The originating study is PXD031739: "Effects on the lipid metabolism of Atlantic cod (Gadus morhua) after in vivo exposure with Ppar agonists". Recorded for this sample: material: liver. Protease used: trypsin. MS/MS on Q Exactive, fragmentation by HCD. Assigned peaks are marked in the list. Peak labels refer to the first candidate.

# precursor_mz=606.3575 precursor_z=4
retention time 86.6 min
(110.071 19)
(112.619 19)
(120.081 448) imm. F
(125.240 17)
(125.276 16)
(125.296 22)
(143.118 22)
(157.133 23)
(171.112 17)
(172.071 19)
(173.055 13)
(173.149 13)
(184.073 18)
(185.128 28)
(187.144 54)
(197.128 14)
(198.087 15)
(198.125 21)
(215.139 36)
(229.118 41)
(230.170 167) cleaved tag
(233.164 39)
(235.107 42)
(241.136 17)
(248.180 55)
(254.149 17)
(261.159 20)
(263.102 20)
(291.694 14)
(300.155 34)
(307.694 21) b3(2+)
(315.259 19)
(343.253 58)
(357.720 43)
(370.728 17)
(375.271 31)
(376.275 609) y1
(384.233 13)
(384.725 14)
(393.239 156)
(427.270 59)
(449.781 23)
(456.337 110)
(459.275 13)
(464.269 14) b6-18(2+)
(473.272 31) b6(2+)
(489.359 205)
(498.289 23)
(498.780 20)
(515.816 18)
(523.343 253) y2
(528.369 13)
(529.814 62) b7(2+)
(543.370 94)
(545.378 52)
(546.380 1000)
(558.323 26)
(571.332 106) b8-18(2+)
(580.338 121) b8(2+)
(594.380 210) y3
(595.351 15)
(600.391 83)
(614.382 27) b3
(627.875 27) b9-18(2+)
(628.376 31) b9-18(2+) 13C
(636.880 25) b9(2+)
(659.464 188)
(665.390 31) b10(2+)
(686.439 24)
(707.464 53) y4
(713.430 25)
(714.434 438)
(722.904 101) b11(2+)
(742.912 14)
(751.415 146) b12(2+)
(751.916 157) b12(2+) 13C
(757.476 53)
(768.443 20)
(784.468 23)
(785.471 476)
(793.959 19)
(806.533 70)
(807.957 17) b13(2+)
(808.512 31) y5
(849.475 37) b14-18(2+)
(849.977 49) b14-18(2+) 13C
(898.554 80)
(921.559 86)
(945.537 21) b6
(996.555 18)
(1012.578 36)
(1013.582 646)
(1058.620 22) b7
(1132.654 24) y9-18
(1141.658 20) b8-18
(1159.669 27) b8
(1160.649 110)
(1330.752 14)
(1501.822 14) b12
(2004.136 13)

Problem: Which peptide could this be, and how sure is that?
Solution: (+229.16)-RIDLSMLTIGDGLTLAFK(+229.16)
Match probability: 98%

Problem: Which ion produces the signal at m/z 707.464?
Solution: The peak at m/z 707.464 comes from y4, that is, the last 4 residues (LAFK), charge 1+.

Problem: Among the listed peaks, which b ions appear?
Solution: b3, b6, b7, b8, b9, b10, b11, b12 and b13.

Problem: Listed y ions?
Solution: y1, y2, y3, y4 and y5.

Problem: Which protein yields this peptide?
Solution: Catechol-O-methyltransferase domain containing 1 (COMTD1, A0A8C4ZGN4), residues 229 to 246.